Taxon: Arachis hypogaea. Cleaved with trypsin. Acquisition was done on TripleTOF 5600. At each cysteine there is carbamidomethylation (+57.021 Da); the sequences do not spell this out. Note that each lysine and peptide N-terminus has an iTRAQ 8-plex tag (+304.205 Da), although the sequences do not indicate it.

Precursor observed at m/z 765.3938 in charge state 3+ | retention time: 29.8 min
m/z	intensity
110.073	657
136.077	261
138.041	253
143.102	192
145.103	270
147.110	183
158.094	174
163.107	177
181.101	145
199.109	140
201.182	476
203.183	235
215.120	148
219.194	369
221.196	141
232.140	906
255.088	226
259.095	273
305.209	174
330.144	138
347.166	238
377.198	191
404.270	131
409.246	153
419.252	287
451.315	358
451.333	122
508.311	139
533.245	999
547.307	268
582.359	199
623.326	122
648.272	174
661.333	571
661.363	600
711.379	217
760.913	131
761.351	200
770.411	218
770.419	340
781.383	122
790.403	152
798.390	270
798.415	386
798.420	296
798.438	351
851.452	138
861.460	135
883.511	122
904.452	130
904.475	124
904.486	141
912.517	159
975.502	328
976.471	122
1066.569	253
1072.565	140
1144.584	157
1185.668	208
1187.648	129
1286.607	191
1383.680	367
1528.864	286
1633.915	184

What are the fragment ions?
Imm-H 110.073
y1-17 158.094
y2 232.140
cleaved tag 305.209
y3-17 330.144
y3 347.166
int LPPT 409.246
b1 419.252
int PPTLV 508.311
y4 533.245
b2 547.307
y5 648.272
b3 661.363
y6 761.351
a4 770.419
b4-17 781.383
b4 798.415
y12 1383.680

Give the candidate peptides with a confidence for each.
NQNHLPPTLVDLN(deam)WN(deam)GR
Confidence: near certain, 99%
Alternatives: none close